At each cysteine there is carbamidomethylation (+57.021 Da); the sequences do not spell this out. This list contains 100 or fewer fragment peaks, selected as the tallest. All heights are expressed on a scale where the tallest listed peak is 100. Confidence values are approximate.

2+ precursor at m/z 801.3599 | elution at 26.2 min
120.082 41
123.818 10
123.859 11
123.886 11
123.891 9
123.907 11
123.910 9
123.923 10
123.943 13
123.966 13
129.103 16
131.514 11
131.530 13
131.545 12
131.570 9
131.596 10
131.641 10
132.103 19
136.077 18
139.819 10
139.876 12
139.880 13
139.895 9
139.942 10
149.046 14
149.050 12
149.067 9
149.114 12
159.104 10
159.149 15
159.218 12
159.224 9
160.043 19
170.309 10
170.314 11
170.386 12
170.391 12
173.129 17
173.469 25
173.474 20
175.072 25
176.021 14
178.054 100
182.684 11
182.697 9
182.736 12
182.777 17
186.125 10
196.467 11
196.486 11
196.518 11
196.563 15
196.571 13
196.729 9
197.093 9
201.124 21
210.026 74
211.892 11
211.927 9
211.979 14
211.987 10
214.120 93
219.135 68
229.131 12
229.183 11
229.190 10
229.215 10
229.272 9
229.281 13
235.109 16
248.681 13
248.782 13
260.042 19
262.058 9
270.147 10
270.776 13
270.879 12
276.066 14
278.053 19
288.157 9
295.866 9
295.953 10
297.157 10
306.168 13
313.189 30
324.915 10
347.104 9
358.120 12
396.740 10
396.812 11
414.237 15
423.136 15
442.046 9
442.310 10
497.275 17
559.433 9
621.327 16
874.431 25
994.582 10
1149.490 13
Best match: VNVTTSSNACDFSSL
Certainty: almost certain
Modifications: only the fixed ones | Molecular formula: C65H104N18O27S | Theoretical neutral mass: 1600.7039 Da | Precursor mass error: +0.8 ppm | Matched intensity: 26% | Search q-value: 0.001 | From protein: D-3-phosphoglycerate dehydrogenase (serA, Q1PZY1) | Protein positions: 407-421 | Precursor neutral mass: 1600.705 Da | Residues the ladder does not order: V1-N2, T5-A9, C10-D11
Interpreted peaks: y1+ (132.103) | y2+ (219.135) | y3+ (306.168) | b2+ (214.120) | b3+ (313.189) | b4+ (414.237) | b9+ (874.431) | b11+ (1149.490) | y2-H2O+ (201.124) | y3-H2O+ (288.157) | b2-NH3+ (197.093) | b5-H2O+ (497.275) | a2+ (186.125) | int. ACD (347.104) | int. CDF (423.136) | imm(F) (120.082)

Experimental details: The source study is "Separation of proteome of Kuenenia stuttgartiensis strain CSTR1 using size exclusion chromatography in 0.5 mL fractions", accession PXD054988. The biological source of the sample is Candidatus Kuenenia stuttgartensis. Sample conditions: run type: fraction series; strain: CSTR1; material: cell extract; extract: size exclusion fraction F17 (0.5 mL); fraction: F17. For digestion, trypsin was used. Instrument used: Orbitrap Fusion. Fragmentation used: HCD.